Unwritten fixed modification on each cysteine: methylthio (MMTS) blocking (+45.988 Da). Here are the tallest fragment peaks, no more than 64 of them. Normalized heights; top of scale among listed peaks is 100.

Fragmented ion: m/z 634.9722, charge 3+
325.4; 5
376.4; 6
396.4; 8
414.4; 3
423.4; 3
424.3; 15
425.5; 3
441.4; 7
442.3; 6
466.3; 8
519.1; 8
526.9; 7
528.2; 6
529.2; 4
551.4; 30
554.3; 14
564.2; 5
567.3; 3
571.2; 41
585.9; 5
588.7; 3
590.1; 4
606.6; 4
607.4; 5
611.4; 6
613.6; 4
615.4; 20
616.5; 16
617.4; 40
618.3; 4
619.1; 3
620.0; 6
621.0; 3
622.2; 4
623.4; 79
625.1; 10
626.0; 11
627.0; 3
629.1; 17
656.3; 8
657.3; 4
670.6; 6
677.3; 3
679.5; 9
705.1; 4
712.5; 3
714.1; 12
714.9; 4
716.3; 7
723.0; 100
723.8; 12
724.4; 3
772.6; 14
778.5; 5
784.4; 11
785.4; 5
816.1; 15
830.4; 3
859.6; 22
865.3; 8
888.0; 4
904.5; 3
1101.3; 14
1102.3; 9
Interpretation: QGSSVSQKPSSNSYYQR [confident, 99%]
Mods: none
Chemical formula: C79H123N25O30
Precursor error: +4.2 ppm
Share of listed intensity explained: 39%
Cleavages seen: 11 of 16
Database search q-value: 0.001
From protein: BAT2 N-terminal domain-containing protein (BEMITA_LOCUS12004, A0A9P0AL31)
Protein positions: 583-599
Measured neutral mass: 1901.895 Da
Order taken from the database: P9-S11, S13-Q16
Marked peaks: 716.3 -> y5; 830.4 -> y6 +N; 1101.3 -> y9 +PSS; 551.4 -> y9^2+; 615.4 -> y10^2+ +K; 679.5 -> y11^2+ +Q; 723.0 -> y12^2+ +S; 772.6 -> y13^2+ +V; 816.1 -> y14^2+ +S; 859.6 -> y15^2+ +S; 888.0 -> y16^2+ +G; 865.3 -> b16^2+; 784.4 -> b8-H2O; 714.1 -> y12-H2O^2+ or y12-NH3^2+; 785.4 -> b8-H2O isotope; 1102.3 -> y9 isotope

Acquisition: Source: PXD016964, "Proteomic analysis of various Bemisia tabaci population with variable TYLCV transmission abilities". Sample from Bemisia tabaci. Sample details: material: whole adult insects; medium: cotton seedlings. Digestion was done with trypsin. The spectra were recorded on LTQ Orbitrap Velos. MS2 resolution: low (0.5 m/z tolerance).